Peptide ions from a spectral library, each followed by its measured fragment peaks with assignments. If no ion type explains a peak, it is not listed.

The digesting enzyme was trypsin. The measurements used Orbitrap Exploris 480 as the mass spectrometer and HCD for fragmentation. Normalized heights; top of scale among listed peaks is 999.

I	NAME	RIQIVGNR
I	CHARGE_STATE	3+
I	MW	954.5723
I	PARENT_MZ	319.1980
129.113 ... 22 a1
157.110 ... 45 y1-H2O
158.093 ... 82 y1-NH3
172.072 ... 44 internal GN
175.119 ... 310 y1
199.629 ... 81 b3²⁺
223.129 ... 17 y4²⁺
242.198 ... 63 a2
270.192 ... 257 b2
272.136 ... 67 y2-NH3
289.161 ... 36 y2
328.173 ... 16 y3-H2O
329.156 ... 103 y3-NH3
346.183 ... 999 y3
370.256 ... 130 a3
380.240 ... 22 b3-H2O
381.226 ... 37 b3-NH3
398.251 ... 843 b3
428.224 ... 48 y4-NH3
445.252 ... 504 y4
483.340 ... 541 a4
494.309 ... 73 b4-NH3
511.335 ... 387 b4
558.336 ... 87 y5
Chance of being right: 99%

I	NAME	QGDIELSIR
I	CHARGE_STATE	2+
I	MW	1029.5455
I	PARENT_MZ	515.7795
158.092 ... 143 a2
168.077 ... 168 b2-H2O
169.061 ... 119 b2-NH3
175.119 ... 688 y1
186.088 ... 79 b2
271.177 ... 92 y2-NH3
283.104 ... 233 b3-H2O
284.086 ... 154 b3-NH3
288.203 ... 134 y2
301.114 ... 98 b3
375.235 ... 448 y3
397.171 ... 101 b4-NH3
488.319 ... 775 y4
506.774 ... 919 precursor-H2O²⁺
525.231 ... 86 b5-H2O
599.352 ... 208 y5-H2O
617.362 ... 999 y5
730.446 ... 309 y6
845.473 ... 324 y7
902.495 ... 303 y8
Chance of being right: 99%

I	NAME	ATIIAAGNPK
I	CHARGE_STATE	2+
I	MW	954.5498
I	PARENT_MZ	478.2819
129.102 ... 900 y1-H2O
130.086 ... 616 y1-NH3
145.097 ... 150 a2
147.113 ... 999 y1
155.082 ... 108 b2-H2O
173.092 ... 207 b2
226.155 ... 107 y2-H2O
244.165 ... 364 y2
268.166 ... 423 b3-H2O
286.177 ... 90 b3
314.146 ... 64 internal AAGN
415.230 ... 120 y4
469.767 ... 72 precursor-NH3²⁺
486.269 ... 230 y5
557.304 ... 838 y6
670.390 ... 558 y7
783.468 ... 122 y8
Chance of being right: 99%

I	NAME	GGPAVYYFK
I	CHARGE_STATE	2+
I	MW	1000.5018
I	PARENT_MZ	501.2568
120.081 ... 270 immonium F
127.087 ... 165 internal GP-CO
129.102 ... 423 y1-H2O
130.086 ... 322 y1-NH3
136.076 ... 390 immonium Y
141.102 ... 598 internal PA-CO
143.118 ... 233 internal AV-CO
147.113 ... 617 y1
155.082 ... 178 internal GP
169.097 ... 708 internal PA
171.113 ... 50 internal AV
184.108 ... 41 a3
212.103 ... 629 b3
226.120 ... 96 internal GPA
235.145 ... 59 internal VY-CO
255.145 ... 258 a4
263.139 ... 237 internal VY
268.165 ... 284 internal PAV
276.171 ... 129 y2-H2O
283.141 ... 440 b4
294.182 ... 786 y2
299.140 ... 212 internal YY-CO
311.139 ... 36 internal YF
327.134 ... 242 internal YY
334.177 ... 208 internal AVY
354.215 ... 104 a5
382.206 ... 37 b5
426.203 ... 182 internal VYY
431.230 ... 146 internal PAVY
444.237 ... 715 y7²⁺
457.245 ... 497 y3
474.205 ... 62 internal YYF
497.240 ... 92 internal AVYY
594.290 ... 55 internal PAVYY
620.308 ... 781 y4
719.377 ... 839 y5
790.414 ... 999 y6
887.470 ... 102 y7
Chance of being right: 99%

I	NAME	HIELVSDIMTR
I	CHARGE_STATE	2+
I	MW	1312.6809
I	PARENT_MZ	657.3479
175.119 ... 84 y1
215.139 ... 22 internal IE-CO
223.155 ... 836 a2
243.135 ... 33 internal IE
251.150 ... 379 b2
259.140 ... 27 y2-NH3
276.168 ... 16 y2
316.152 ... 10 internal SDI
356.219 ... 18 internal IEL
362.182 ... 157 b3-H2O
380.193 ... 77 b3
390.181 ... 24 y3-NH3
407.208 ... 13 y3
493.277 ... 75 b4
520.291 ... 176 y4
580.311 ... 10 y10-NH3²⁺
592.347 ... 31 b5
635.323 ... 26 y5
648.347 ... 33 precursor-H2O²⁺
722.350 ... 153 y6
794.406 ... 30 b7
821.419 ... 164 y7
934.502 ... 227 y8
1045.528 ... 86 y9-H2O
1063.545 ... 999 y9
1176.631 ... 304 y10
Chance of being right: 99%

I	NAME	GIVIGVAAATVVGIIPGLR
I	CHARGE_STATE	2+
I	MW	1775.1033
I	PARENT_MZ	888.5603
143.118 ... 271 a2
171.113 ... 351 b2
173.129 ... 298 internal TV-CO
175.119 ... 304 y1
185.165 ... 125 internal IV-CO
201.123 ... 330 internal TV
213.160 ... 110 internal IV
228.134 ... 181 internal GVA
270.181 ... 805 b3
412.291 ... 97 a5
425.251 ... 184 y4-NH3
440.287 ... 261 b5
442.277 ... 818 y4
539.354 ... 128 b6
555.362 ... 358 y5
610.395 ... 120 b7
668.448 ... 138 y6
681.430 ... 137 b8
725.468 ... 611 y7
752.469 ... 84 b9
824.536 ... 863 y8
835.504 ... 93 b10-H2O
923.605 ... 379 y9
934.573 ... 78 b11-H2O
1024.652 ... 721 y10
1095.689 ... 743 y11
1166.726 ... 805 y12
1237.767 ... 999 y13
1336.833 ... 218 y14
1393.855 ... 670 y15
1506.950 ... 103 y16
1507.945 ... 122 y16 iso1
Chance of being right: 99%